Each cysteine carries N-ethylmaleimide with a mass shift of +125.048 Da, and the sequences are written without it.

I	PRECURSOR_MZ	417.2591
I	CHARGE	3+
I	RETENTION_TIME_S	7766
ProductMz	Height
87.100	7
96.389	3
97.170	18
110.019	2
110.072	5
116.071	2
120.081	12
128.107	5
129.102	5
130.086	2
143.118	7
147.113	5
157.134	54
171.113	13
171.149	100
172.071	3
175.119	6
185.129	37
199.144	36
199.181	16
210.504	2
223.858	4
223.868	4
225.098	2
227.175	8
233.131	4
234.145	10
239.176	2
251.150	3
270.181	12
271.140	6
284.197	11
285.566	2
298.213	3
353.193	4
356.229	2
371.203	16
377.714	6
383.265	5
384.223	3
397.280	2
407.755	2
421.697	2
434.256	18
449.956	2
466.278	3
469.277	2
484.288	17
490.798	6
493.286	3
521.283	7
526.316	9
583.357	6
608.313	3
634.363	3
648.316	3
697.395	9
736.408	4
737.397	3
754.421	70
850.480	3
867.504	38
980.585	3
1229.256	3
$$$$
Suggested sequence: VVALIGNVLHSK (secure)
Mass error: +0.1 ppm
Share of listed intensity explained: 84%
Cleavages seen: 10 of 11
Source protein: Exosome complex component 10 homolog (Rrp6, Q9VFF3)
Location: 78-89
Measured neutral mass: 1248.755 Da
Peak labels: a2 171.149; y7 754.421; int. AL-CO 157.134; y8 867.504; int. AL 185.129; b2 199.144; y8²⁺ 434.256; y4 484.288; int. LI-CO 199.181; y3 371.203; int. VA 171.113; b3 270.181; int. VAL 284.197; y2 234.145; y10²⁺ 526.316; y6 697.395; int. LI 227.175; int. VA-CO 143.118; y5 583.357; y9²⁺ 490.798; y7²⁺ 377.714; int. GNV 271.140; y1 147.113; imm. H 110.072; b4 383.265; y1-H2O 129.102; y7-H2O 736.408; y3-H2O 353.193; y8-NH3 850.480; int. ALI 298.213; int. IGNV 384.223; y7-NH3 737.397; int. LH 251.150; int. GN 172.071; y9 980.585; y4-H2O 466.278; y1-NH3 130.086; int. HS 225.098; int. VALI 397.280

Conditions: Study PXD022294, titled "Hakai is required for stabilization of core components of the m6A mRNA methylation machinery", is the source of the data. Source species: Drosophila melanogaster. The proteins had been digested by trypsin. Tandem mass spectra were obtained on Q Exactive Plus by means of HCD fragmentation.